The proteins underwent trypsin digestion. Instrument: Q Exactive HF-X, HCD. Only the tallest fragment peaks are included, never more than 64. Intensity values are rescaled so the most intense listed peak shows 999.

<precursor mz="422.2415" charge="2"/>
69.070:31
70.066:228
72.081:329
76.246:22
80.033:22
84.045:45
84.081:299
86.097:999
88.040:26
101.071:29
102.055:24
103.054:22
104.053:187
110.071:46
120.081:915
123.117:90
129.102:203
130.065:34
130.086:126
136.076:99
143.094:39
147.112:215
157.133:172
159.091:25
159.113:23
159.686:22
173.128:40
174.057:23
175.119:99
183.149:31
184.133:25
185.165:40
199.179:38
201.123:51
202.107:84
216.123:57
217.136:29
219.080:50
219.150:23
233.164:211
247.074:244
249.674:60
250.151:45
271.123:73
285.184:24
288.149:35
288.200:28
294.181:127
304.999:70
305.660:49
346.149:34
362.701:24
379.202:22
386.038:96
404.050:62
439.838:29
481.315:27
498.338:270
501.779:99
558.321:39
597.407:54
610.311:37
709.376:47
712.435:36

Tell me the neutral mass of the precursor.
842.468 Da; that is (m/z − 1.00728) times 2.

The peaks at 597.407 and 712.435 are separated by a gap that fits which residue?
Between the peaks lies a gap of 115.028, matching aspartate (D), for which the residue mass is 115.027.

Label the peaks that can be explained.
175.119 y1 +R
288.200 y2 +L
498.338 y4 +PL
249.674 y4^2+
597.407 y5 +V
712.435 y6 +D
247.074 b2 +MD
481.315 y4-NH3
219.080 a2
70.066 Imm-P
72.081 Imm-V
86.097 Imm-L/I
88.040 Imm-D
104.053 Imm-M

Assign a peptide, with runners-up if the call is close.
MDVPLLR
Confidence: near certain

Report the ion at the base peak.
The signal at m/z 86.097 corresponds to Imm-L/I, namely the immonium ion of leucine or isoleucine.

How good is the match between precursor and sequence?
Referenced to the computed m/z of 422.2415, the error is 0.0 ppm.

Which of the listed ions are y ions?
y1, y2, y4, y5 and y6.

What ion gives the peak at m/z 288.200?
mz=288.200; ion=y2; description=the last 2 residues (LR), charge 1+